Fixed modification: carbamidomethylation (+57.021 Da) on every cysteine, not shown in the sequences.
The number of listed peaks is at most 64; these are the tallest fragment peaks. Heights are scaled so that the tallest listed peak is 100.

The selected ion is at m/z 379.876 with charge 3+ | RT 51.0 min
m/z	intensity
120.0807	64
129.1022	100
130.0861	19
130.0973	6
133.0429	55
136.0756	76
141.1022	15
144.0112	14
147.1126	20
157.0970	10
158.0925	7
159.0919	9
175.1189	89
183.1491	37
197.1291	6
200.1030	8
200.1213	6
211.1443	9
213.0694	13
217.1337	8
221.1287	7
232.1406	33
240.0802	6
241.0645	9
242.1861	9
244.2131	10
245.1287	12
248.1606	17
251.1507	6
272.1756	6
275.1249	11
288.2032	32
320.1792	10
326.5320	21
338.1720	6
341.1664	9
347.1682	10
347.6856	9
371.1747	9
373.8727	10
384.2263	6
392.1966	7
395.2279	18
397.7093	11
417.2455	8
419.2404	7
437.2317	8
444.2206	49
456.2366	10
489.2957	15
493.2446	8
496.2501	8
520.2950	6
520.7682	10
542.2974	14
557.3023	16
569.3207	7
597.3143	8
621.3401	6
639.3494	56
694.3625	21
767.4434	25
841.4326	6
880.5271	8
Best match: CPIKPFFTK (99%)
Chemical formula: C55H84N12O12S; Theoretical neutral mass: 1136.6052 Da; Matched intensity: 43%; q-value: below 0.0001; Source protein: PRA1 family protein (EHI_199660, C4M779); Location: 9-17; Measured neutral mass: 1136.606 Da
Fragment assignments: 120.0807 [F immonium], 129.1022 [y_1-18], 130.0861 [y_1-17], 133.0429 [a_1], 147.1126 [y_1], 240.0802 [b_2-18], 248.1606 [y_2], 320.1792 [y_5^2], 326.5320 [y_8^3], 371.1747 [b_3], 373.8727 [parent-18^3], 384.2263 [y_6^2], 392.1966 [internal PFF], 395.2279 [y_3], 489.2957 [y_8^2], 493.2446 [internal PFFT], 520.2950 [internal KPFF], 542.2974 [y_4], 621.3401 [y_5-18], 639.3494 [y_5], 767.4434 [y_6], 880.5271 [y_7]

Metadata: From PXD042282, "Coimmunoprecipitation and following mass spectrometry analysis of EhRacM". The sample analysed here came from Entamoeba histolytica HM-1:IMSS. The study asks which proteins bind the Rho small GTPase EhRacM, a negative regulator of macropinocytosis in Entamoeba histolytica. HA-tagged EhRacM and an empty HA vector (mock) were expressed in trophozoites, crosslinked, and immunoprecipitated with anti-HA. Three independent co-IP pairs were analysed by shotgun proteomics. Sample conditions: strain: HM-1:IMSS; material: trophozoites; genotype: HA-EhRacM overexpression; treatment: DSP crosslinking; medium: BIS medium; extract: anti-HA co-immunoprecipitation eluate. The protease here was trypsin. Instrument: Orbitrap Fusion Lumos.